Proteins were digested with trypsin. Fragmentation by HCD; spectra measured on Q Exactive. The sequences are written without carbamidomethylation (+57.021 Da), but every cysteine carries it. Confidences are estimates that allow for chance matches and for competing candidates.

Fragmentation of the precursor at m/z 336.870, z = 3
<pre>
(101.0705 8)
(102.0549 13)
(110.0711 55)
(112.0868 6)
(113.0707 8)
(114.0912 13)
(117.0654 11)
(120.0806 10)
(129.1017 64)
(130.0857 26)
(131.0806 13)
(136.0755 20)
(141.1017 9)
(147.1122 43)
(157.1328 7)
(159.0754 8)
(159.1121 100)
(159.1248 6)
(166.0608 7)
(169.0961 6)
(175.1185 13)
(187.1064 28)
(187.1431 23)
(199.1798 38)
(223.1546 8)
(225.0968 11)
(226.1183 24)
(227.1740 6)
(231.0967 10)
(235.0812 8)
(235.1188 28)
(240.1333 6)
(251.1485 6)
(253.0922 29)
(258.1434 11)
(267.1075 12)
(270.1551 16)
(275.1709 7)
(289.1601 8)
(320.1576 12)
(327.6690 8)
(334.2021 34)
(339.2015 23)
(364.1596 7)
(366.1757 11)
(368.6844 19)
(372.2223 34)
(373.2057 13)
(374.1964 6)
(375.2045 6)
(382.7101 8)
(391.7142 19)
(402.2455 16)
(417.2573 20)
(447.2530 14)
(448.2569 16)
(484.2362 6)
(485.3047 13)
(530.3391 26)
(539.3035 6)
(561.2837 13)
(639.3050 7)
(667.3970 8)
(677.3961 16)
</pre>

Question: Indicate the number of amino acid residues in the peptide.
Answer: Its length is 8 residues.

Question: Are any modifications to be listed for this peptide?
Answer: No modification to report.

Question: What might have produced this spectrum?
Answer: LLDHINRK [99%]

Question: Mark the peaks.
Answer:
imm(H): 110.0711
imm(R-NH3): 112.0868
y1-H2O: 129.1017
y1-NH3: 130.0857
y1: 147.1122
a2: 199.1798
b2: 227.1740
b4++: 240.1333
y5++: 334.2021
internal LDH: 366.1757
y6-H2O++: 382.7101
y6++: 391.7142
y3: 417.2573
y7++: 448.2569
y4: 530.3391
y5: 667.3970

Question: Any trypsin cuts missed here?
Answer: missed=1; after R7.